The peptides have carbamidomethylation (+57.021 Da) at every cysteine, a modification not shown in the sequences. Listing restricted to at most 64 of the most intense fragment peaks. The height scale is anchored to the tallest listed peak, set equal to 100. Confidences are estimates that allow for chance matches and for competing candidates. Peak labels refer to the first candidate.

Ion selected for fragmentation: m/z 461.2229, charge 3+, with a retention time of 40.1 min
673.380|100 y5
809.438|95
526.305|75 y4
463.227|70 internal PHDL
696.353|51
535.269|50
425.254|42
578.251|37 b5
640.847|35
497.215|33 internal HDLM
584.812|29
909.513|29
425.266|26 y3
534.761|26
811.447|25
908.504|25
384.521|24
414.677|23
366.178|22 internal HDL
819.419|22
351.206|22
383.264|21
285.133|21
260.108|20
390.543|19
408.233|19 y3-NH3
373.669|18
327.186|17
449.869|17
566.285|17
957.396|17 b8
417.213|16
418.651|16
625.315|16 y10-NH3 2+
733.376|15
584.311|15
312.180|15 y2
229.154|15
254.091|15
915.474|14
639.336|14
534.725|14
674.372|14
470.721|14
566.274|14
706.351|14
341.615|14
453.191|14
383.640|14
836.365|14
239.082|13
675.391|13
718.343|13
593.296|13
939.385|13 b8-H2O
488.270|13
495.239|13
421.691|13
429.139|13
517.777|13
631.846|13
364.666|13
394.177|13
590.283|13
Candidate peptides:
- DPHDLMFTIHR, probability 99%
Chemical formula: C61H92N18O17S
Backbone bonds with an ion: 5 of 10
From protein: Cadherin-3 (CDH3, P22223)
Organism: Homo sapiens
Measured neutral mass: 1380.647 Da
Residues whose order the peaks leave open: D1-L5, H10-R11

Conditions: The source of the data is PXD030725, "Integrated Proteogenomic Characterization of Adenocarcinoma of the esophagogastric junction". Species sampled: Homo sapiens. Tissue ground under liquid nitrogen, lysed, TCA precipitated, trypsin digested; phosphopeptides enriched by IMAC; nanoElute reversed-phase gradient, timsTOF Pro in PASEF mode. Experimental condition: material: esophagogastric junction tissue. The proteins underwent trypsin digestion.